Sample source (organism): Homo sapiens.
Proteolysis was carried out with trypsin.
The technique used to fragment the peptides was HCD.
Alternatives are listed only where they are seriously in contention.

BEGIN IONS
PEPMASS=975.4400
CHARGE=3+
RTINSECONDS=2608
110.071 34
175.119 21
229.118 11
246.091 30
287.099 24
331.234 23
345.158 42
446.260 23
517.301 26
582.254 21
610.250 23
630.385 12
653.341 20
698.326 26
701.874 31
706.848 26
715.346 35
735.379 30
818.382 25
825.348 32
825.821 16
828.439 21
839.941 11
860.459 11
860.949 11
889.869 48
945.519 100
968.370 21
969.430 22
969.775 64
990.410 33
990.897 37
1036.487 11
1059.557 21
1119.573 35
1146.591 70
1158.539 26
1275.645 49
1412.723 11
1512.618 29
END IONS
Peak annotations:
- imm. H, 110.071
- y1, 175.119
- b2, 229.118
- a5, 582.254
- b5, 610.250
- y12-NH3^2, 698.326
- y12^2, 706.848
- y6, 735.379
- b14^2, 825.348
- b15^2, 889.869
- y8, 945.519
- b8, 968.370
- precursor-H2O^3, 969.430
- precursor-NH3^3, 969.775
- b17^2, 990.410
- y18^2, 1036.487
- y9, 1059.557
- y10, 1146.591
- y11, 1275.645
- b13, 1512.618
First choice: VEEDHGWDQESSLHESNPLGQEVFR
Estimated confidence: 90%
Mass error: -0.9 ppm; Protein match: Zinc finger protein with KRAB and SCAN domains 8 (ZKSCAN8, Q15776); Location: 27-51; Organism: Homo sapiens; Neutral mass: 2923.298 Da; Stretches of unproven order: V1-E2, E3-H5, G6-W7, Q9-L13, P18-L19, G20-F24